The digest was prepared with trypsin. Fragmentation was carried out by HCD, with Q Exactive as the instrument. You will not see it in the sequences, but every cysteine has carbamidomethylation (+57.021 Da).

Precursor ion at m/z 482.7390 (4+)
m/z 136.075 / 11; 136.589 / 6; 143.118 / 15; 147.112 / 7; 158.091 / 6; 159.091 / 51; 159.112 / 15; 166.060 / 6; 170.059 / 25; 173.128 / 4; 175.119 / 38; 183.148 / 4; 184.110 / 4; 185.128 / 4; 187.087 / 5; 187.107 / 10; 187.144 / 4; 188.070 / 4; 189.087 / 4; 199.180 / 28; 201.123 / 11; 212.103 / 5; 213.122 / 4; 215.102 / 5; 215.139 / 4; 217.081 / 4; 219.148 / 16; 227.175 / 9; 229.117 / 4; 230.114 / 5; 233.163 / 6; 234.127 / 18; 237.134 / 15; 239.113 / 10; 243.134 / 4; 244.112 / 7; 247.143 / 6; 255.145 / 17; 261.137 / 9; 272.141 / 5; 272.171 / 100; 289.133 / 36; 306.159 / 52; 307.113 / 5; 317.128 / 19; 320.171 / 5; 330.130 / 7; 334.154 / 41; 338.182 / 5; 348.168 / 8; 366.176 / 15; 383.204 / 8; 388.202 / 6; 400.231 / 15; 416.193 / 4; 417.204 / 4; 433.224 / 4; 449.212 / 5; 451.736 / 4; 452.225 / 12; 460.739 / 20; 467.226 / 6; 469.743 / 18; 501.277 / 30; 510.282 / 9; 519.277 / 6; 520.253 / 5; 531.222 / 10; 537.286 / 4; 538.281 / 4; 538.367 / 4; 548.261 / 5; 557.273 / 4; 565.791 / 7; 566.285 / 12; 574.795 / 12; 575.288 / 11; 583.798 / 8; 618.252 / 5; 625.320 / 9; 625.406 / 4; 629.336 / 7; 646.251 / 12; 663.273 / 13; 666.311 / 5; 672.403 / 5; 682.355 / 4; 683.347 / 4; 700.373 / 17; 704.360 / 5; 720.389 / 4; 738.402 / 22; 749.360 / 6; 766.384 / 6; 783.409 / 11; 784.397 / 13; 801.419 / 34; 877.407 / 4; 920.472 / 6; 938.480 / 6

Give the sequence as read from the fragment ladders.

Precursor at m/z 482.7390 and 4+, hence neutral mass 1926.927 Da.

Series: y; read from: C-terminus; start: water plus a proton (19.018):
y1 175.119: +156.101 = R
y2 272.171: +97.052 = P
y3 400.231: +128.060 = Q
y4 501.277: +101.046 = T
y5 629.336: +128.059 = Q
y6 700.373: +71.037 = A
y7 801.419: +101.046 = T
y8 938.480: +137.061 = H
Subtract the last y ion from the whole peptide (MH+): 989.45 = a gap that this step does not resolve

From the N-terminus, the b series, with one proton (1.007) as its origin:
b2 334.154: +333.147 = a gap that could be F + W
b3 433.224: +99.070 = V
b5 663.273: +230.049 = a gap consistent with D + D

Across the two ladders, b 663.273 to the complement of y 938.480: 327.19 = a gap that this step does not resolve

So far the sequence reads [333.147]V[230.049][327.19]HTAQTQPR, with masses in place of the unread parts.

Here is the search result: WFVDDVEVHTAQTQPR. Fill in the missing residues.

Gap 333.147 -> WF (333.148)
Gap 230.049 -> DD (230.054)
Gap 327.19 -> VEV (327.179)
Peptide mass: 1926.922 Da (calculated).

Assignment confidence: 99%
Assigned peaks:
ion	m/z
y2^2	136.589
y1-NH3	158.091
immonium W	159.091
y1	175.119
int VD-CO	187.107
int VE-CO	201.123
int QT-H2O	212.103
int VD	215.102
int FV-CO	219.148
int VE	229.117
int QT	230.114
int VH	237.134
int HT	239.113
int FV	247.143
y2-NH3	255.145
y2	272.171
a2	306.159
int VHT-H2O	320.171
int VDD	330.130
b2	334.154
int VHT	338.182
int EVH-H2O	348.168
int EVH	366.176
y3-NH3	383.204
y3	400.231
b3	433.224
y8-H2O^2	460.739
int EVHT	467.226
y8^2	469.743
y4	501.277
y9^2	519.277
y10-H2O^2	574.795
y10-NH3^2	575.288
y10^2	583.798
y5	629.336
b5	663.273
y6-H2O	682.355
y6-NH3	683.347
y6	700.373
y7-H2O	783.409
y7-NH3	784.397
y7	801.419
b15^2	877.407
y8-H2O	920.472
y8	938.480